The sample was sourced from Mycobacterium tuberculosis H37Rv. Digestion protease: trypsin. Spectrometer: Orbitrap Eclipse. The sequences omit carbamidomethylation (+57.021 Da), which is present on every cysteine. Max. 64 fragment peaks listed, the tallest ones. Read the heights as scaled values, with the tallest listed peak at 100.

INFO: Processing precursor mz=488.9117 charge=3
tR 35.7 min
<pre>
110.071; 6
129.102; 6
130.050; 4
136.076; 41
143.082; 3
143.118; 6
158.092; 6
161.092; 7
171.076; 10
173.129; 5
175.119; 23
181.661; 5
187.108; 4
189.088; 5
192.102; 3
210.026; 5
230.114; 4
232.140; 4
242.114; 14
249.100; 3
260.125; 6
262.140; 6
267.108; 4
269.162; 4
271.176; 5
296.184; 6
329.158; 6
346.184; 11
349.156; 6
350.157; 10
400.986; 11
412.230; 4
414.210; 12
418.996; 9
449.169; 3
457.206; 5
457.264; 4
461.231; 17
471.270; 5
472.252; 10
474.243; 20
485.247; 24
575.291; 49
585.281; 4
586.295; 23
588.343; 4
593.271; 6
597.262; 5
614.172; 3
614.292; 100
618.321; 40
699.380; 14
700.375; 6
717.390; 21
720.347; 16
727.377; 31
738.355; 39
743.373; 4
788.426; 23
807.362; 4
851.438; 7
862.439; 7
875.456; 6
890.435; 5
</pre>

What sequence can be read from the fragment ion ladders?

The neutral mass calculated from the precursor m/z 488.9117 and charge 3+ is 1463.713 Da.

With water plus a proton (19.018) as the starting point, the y ladder from the C-terminus reads:
y1 175.119: +156.101 = R
y2 232.140: +57.021 = G
y3 346.184: +114.044 = N
y4 474.243: +128.059 = Q
y5 575.291: +101.048 = T
y6 738.355: +163.064 = Y
y7 851.438: +113.083 = L/I
Last y ion to whole peptide (MH+): 613.28 = a gap (residues unknown)

We read the b series from the N-terminus, starting from a proton (1.007):
b(n) 414.210: +413.203 = a gap (residues unknown)
b(n) 485.247: +71.037 = A
b(n) 614.292: +129.045 = E
b(n) 727.377: +113.085 = L/I
b(n) 890.435: +163.058 = Y

What the steps support is <413.203>AELYTQNGR; they leave the rest open. L is written for L/I.

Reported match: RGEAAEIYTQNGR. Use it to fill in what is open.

- RGEA: calculated 413.202, observed 413.203
The whole peptide comes to 1463.712 Da, against 1463.713 measured.

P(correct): 99%
What each peak is:
614.292	b6
575.291	y5
136.076	imm. Y
738.355	y6
727.377	b7
485.247	b5
175.119	y1
586.295	a6
474.243	y4
720.347	y6-H2O
699.380	a7
414.210	b4
346.184	y3
851.438	y7
862.439	a8
158.092	y1-NH3
329.158	y3-NH3
890.435	b8
597.262	b6-NH3
230.114	int TQ
232.140	y2
143.082	int AA